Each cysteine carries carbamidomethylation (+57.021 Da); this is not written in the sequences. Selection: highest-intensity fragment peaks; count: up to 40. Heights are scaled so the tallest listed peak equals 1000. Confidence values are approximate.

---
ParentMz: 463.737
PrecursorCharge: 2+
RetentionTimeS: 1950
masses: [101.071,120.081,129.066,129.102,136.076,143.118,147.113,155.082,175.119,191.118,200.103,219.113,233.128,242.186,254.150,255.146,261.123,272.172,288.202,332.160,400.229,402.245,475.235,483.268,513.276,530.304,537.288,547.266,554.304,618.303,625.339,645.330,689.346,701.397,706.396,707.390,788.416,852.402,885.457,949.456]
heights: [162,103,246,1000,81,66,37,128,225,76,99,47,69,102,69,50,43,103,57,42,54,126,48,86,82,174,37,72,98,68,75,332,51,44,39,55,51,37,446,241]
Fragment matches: 175.119 = y1 +R, 288.202 = y2 +I, 402.245 = y3 +N, 530.304 = y4 +Q, 645.330 = y5 +D, 513.276 = y4-17, 155.082 = a2, 254.150 = a3, 101.071 = immonium Q
Potential peptides:
  (-17.03)-QAVDQNIR, near certain
Mods: cyclisation to pyroglutamate on the N-terminus
Molecular formula: C38H63N13O14
Calculated mass: 925.4617 Da
Matched intensity: 27%
Bond coverage: 5 of 7
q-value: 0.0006
Order taken from the database: Q1-V3
Likely interfering peptide: AGALKPYAAM(+15.99)QPR, 3+, precursor 463.91. Ions: 129.066 = b2, 200.103 = b3, 272.172 = y2, 400.229 = y3, 547.266 = y4, 618.303 = y5, 701.397 = b7, 852.402 = y7, 949.456 = y8

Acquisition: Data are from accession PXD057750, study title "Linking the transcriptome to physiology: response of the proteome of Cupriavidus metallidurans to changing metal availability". Source species: Cupriavidus metallidurans CH34. Conditions of this sample: medium: Tris-buffered mineral salt medium with sodium gluconate. Digestion was done with trypsin. Instrument: Orbitrap Exploris 480; fragmentation: HCD.